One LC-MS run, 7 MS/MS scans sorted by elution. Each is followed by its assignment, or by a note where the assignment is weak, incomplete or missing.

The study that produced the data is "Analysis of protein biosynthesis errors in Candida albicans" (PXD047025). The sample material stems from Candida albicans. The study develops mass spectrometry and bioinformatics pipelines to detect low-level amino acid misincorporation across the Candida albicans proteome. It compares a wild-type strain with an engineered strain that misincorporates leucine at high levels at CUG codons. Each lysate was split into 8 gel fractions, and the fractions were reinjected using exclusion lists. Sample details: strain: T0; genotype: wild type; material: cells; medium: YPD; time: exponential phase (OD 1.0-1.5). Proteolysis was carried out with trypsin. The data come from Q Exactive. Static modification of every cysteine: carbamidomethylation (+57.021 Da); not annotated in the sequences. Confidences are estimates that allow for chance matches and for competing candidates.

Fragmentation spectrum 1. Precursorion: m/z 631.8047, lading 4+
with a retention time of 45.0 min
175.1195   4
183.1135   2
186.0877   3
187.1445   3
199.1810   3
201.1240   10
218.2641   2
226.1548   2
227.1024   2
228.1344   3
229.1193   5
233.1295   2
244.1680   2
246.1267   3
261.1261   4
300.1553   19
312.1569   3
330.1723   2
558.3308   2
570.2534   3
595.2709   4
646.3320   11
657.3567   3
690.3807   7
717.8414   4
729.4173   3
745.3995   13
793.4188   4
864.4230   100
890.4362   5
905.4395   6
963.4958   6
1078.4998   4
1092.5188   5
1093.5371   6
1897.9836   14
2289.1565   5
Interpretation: no peptide assigned

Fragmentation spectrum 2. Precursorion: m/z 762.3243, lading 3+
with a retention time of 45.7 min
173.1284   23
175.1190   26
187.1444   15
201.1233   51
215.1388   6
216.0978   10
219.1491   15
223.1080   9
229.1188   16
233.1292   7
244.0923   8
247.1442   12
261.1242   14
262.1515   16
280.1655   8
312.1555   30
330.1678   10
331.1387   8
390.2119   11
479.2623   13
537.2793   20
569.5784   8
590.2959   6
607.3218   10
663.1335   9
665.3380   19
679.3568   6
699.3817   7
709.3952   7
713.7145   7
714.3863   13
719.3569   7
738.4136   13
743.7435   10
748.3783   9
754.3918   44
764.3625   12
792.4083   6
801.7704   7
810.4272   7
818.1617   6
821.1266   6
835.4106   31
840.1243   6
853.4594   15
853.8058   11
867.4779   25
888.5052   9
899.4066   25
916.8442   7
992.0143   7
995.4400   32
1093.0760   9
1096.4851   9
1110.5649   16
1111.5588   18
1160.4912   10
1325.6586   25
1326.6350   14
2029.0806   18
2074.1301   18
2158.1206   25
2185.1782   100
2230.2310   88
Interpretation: VFTNFDNGETTCSM[Oxidation]QFQSR
ID confidence: 90%
Could also be: none
Mods: oxidation on M14
Formula: C95H141N27O35S2
Ion assignments: {"175.1190": "y1", "219.1491": "a2", "247.1442": "b2", "262.1515": "y2", "390.2119": "y3", "537.2793": "y4", "665.3380": "y5", "748.3783": "y6-CH4SO", "835.4106": "y7-CH4SO", "899.4066": "y7", "995.4400": "y8-CH4SO", "1096.4851": "y9-CH4SO", "1160.4912": "y9"}

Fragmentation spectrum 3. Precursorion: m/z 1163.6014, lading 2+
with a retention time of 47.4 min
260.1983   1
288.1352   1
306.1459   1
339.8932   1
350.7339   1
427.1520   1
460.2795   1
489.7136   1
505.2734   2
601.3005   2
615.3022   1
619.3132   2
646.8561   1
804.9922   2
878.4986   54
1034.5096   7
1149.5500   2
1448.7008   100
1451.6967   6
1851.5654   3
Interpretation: no peptide assigned

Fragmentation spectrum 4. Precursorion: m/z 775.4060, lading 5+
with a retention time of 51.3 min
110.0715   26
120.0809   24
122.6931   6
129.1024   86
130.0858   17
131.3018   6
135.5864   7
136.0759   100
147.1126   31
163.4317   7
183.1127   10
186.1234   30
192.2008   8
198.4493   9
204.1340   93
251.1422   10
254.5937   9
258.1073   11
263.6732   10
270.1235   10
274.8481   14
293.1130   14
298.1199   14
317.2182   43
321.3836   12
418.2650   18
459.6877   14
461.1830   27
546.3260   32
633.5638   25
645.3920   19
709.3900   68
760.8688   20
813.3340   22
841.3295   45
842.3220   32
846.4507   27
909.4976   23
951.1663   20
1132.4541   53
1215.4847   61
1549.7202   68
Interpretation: not identified

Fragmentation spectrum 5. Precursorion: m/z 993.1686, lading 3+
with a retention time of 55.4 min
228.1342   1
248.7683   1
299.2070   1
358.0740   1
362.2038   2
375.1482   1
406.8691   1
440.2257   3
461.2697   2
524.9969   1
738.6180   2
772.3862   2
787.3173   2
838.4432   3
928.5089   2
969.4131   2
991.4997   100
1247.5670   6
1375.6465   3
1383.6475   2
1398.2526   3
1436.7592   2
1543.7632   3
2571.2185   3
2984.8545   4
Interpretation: no confident match

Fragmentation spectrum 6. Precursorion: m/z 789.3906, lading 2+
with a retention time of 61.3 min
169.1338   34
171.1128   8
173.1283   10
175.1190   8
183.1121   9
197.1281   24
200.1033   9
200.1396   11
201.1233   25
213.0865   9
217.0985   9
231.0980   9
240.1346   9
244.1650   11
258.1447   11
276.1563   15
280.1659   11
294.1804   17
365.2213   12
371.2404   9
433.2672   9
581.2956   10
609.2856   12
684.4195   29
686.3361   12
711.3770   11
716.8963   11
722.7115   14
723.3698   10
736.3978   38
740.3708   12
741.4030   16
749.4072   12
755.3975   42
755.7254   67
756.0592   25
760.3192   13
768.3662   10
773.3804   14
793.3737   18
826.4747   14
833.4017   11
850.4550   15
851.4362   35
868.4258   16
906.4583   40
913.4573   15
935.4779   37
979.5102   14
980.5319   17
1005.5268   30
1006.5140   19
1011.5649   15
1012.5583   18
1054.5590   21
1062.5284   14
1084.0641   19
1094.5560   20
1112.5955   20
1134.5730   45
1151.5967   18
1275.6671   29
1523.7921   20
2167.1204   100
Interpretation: GEGSIEVLDMSAIKE
ID confidence: 90%
Could also be: none
Mods: none
Formula: C66H112N16O26S
Ion assignments: {"258.1447": "y2-H2O", "276.1563": "y2", "793.3737": "y7", "906.4583": "y8", "1005.5268": "y9", "1134.5730": "y10"}

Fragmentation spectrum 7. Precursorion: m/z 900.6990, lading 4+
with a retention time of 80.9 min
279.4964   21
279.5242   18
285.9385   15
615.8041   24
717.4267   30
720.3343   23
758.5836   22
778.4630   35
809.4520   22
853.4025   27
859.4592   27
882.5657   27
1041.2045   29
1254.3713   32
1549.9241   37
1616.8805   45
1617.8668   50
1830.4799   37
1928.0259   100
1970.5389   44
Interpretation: YKGDTEAADAVYTGTEPLTPEDVAEVVVFAASRK
ID confidence: 60%
Could also be: another sequence or form, probability 40%
Ion assignments: {"778.4630": "y7", "859.4592": "y16 2+", "1616.8805": "y15", "1928.0259": "y18"}